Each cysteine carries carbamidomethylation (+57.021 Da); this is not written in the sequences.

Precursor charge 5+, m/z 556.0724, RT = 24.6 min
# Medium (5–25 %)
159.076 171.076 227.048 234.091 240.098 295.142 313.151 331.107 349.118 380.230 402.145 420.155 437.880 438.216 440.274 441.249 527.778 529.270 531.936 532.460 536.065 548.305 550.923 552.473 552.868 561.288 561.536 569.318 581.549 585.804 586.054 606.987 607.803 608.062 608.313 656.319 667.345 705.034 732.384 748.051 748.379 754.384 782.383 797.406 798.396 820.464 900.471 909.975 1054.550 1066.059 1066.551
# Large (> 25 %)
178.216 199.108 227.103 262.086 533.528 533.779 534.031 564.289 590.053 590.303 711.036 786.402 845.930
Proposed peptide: TCSAPEPSQKPPGKPCPGPAYEHRK
Reliability: near certain, 99%
Not ruled out: none
Modifications: only the fixed ones | Monoisotopic mass: 2775.3221 Da | Matched intensity: 57% | Bonds covered: 13 of 24 | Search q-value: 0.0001 | Protein: Properdin (CFP, F7CGG5) | Position in protein: 223-247 | Measured neutral mass: 2775.326 Da | Order taken from the database: T1-C2, P5-E6, P7-Q9, P12-K14, P15-C16, P17-G18, P19-A20, H23-K25
Explained peaks: int(SA) 159.076, int(PE-CO) 199.108, int(PE) 227.103, a2 234.091, b2 262.086, int(PSQ-H2O) 295.142, int(PSQ) 313.151, b3-H2O 331.107, b3 349.118, int(KPPG) 380.230, b4-H2O 402.145, b4 420.155, y11 3+ 437.880, y11 3+ iso1 438.216, y3 440.274, int(PSQK) 441.249, y9 2+ 527.778, y14 3+ 531.936, precursor-H2O 5+ 552.473, y15 3+ 564.289, y4 569.318, y16 3+ 606.987, y11 2+ 656.319, int(PEPSQK) 667.345, y19 3+ 711.036, y5 732.384, y21 3+ 786.402, y14 2+ 797.406, y15 2+ 845.930, y7 900.471, y16 2+ 909.975, y9 1054.550, y19 2+ 1066.059

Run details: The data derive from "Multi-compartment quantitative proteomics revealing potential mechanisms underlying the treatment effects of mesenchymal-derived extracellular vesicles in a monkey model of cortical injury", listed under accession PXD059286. This one is from Macaca mulatta. The sample: material: depleted plasma; health: cortical injury of primary motor cortex; time: 14 days after injury (before second infusion). Digestion of the proteins employed trypsin. Run on Orbitrap Fusion Lumos, fragmented with HCD.